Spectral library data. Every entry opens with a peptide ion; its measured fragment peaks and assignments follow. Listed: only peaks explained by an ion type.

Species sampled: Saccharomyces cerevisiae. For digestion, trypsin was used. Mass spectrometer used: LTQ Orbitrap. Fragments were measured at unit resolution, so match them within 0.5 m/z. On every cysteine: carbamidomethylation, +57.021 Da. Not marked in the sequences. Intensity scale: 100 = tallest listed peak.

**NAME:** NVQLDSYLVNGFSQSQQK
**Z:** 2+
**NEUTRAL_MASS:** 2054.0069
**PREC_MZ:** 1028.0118
#Ion m/z	RA	assignment
490.3	46	y4+
618.4	14	y5+
705.4	98	y6+
820.4	23	b7+
852.4	25	y7+
909.5	94	y8+
912.7	23	y16-H2O++
916.3	27	b8-NH3+
921.4	20	y16++
933.4	54	b8+
1006.3	100	y9-NH3+
1014.7	35	b9-H2O+
1015.6	22	b9-H2O+ M+1
1032.4	18	b9+
1105.4	22	y10-NH3+
1122.5	66	y10+
1146.5	31	b10+
1203.5	20	b11+
1235.6	58	y11+
1332.8	14	b12-H2O+
1333.5	22	b12-NH3+
1350.6	48	b12+
1485.6	31	y13+
1547.6	17	b14-H2O+
1565.6	45	b14+
1600.7	23	y14+
1652.9	40	b15+
1713.9	19	y15+
1763.7	14	b16-NH3+
1780.7	26	b16+
1908.9	17	b17+
Confidence: confident, 99%